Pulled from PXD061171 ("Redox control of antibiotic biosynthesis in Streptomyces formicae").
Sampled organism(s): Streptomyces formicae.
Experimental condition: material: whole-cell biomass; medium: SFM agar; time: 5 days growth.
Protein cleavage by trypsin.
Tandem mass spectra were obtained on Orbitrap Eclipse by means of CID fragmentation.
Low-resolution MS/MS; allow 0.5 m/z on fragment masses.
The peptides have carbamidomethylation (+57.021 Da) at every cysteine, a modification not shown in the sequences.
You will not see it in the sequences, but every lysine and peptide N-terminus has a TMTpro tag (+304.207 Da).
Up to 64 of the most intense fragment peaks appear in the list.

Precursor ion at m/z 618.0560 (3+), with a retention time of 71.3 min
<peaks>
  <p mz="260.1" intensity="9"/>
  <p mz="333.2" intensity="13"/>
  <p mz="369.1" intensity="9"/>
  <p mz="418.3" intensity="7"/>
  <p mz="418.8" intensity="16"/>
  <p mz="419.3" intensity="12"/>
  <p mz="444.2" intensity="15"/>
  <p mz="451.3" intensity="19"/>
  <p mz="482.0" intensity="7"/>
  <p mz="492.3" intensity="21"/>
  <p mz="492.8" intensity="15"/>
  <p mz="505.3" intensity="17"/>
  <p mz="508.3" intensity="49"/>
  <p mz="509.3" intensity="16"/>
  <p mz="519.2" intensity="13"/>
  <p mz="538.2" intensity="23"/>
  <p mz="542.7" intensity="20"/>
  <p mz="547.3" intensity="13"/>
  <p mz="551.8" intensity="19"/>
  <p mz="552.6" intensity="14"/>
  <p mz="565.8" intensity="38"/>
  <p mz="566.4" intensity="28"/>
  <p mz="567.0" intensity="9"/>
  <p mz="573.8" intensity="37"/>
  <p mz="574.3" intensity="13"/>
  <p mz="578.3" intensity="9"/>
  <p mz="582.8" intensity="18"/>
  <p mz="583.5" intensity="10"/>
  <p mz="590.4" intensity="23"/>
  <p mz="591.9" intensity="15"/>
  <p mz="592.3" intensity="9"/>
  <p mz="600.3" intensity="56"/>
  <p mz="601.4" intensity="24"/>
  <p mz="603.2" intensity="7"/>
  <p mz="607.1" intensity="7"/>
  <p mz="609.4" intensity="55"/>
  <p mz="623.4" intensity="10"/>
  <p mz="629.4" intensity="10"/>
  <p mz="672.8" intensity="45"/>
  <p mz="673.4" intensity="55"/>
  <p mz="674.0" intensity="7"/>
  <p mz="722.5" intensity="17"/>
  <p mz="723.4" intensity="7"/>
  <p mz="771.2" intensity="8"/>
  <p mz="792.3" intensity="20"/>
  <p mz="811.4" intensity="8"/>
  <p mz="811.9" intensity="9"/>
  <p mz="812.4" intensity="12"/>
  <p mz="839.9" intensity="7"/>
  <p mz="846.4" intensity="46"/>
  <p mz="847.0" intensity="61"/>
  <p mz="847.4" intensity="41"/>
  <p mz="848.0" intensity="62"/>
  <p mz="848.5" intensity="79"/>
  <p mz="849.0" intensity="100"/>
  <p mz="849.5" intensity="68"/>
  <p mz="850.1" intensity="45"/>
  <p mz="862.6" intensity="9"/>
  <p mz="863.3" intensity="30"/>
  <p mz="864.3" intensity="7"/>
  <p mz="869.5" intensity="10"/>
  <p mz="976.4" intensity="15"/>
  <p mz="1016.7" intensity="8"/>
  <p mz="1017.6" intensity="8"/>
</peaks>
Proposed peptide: KVFFVDGK
ID confidence: 90%
PTMs: only the fixed ones | Elemental formula: C70[13C]21H145N13[15N]6O20 | Theoretical neutral mass: 1851.1440 Da | Matched intensity: 18% | Cleavages seen: 6 of 7 | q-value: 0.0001 | From protein: Tubby C 2 family protein (KY5_4141c, A0A291QBS7) | Residues: 25-32 | Residues whose order the peaks leave open: K1-V2
Marked peaks:
451.3	y1
508.3	y2
623.4	y3
722.5	y4
869.5	y5
1016.7	y6
418.8	b2^2+
492.3	b3^2+
565.8	b4^2+
673.4	b6^2+
509.3	y2 isotope
723.4	y4 isotope